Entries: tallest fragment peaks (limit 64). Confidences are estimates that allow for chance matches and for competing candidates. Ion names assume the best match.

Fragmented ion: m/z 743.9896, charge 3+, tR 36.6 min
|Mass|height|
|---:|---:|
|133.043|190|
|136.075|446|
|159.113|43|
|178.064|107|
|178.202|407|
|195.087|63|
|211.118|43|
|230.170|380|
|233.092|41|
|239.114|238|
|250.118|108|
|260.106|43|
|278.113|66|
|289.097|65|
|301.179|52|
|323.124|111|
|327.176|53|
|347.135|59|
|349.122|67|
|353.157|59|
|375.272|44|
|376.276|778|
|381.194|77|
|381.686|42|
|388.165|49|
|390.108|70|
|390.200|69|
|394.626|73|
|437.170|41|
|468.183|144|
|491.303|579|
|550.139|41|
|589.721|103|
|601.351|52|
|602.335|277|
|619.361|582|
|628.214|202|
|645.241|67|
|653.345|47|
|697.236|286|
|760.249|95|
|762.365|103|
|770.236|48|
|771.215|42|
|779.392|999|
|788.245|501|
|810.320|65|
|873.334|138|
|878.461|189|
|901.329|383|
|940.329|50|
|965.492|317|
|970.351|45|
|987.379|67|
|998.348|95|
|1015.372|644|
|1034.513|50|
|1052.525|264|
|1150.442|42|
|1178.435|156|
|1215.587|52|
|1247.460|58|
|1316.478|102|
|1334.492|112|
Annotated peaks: 376.28 (y1), 491.30 (y2), 619.36 (y3), 779.39 (y4), 390.20 (y4++), 878.46 (y5), 965.49 (y6), 1052.53 (y7), 1215.59 (y8), 239.11 (b2), 353.16 (b3), 468.18 (b4), 628.21 (b5), 788.25 (b6), 394.63 (b6++), 901.33 (b7), 1015.37 (b8), 1178.44 (b9), 589.72 (b9++), 601.35 (y3-H2O), 602.34 (y3-NH3), 301.18 (y3-H2O++), 762.37 (y4-NH3), 381.19 (y4-H2O++), 381.69 (y4-NH3++), 1034.51 (y7-H2O), 770.24 (b6-H2O), 771.22 (b6-NH3), 998.35 (b8-NH3), 1247.46 (b10-H2O), 1334.49 (b11-H2O), 211.12 (a2), 760.25 (a6), 873.33 (a7), 987.38 (a8), 1150.44 (a9), 250.12 (internal NY-CO), 260.11 (internal VC[Carbamidomethyl]), 278.11 (internal NY), 289.10 (internal C[Carbamidomethyl]Q), 388.17 (internal C[Carbamidomethyl]IN), 390.11 (internal NDC[Carbamidomethyl]), 550.14 (internal NDC[Carbamidomethyl]C[Carbamidomethyl]), 133.04 (immonium C(cam)), 136.08 (immonium Y), 230.17 (cleaved tag)
Best candidate: THNDC[Carbamidomethyl]C[Carbamidomethyl]INYSSVC[Carbamidomethyl]QDK[TMT6plex] [firm, 99%]
Elemental formula: C86[13C]4H141N26[15N]O33S3
Calculated mass: 2228.9452 Da
Protein match: Ectonucleotide pyrophosphatase/phosphodiesterase family member 1 (Enpp1, P06802)
Protein's organism: Mus musculus
Measured neutral mass: 2228.947 Da

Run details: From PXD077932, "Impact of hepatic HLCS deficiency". The biological material was derived from Mus musculus. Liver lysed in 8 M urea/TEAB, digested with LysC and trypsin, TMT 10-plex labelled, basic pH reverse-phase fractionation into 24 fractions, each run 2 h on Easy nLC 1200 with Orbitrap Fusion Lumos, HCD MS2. Recorded for this sample: run type: fraction series; material: liver; genotype: Hlcs floxed; time: 24 h fasted; tmt mix: eGFP-injected control and iCre-injected Hlcs liver knockout; fraction: 8. Protein cleavage by trypsin. Fragmentation: HCD; instrument: Orbitrap Fusion Lumos.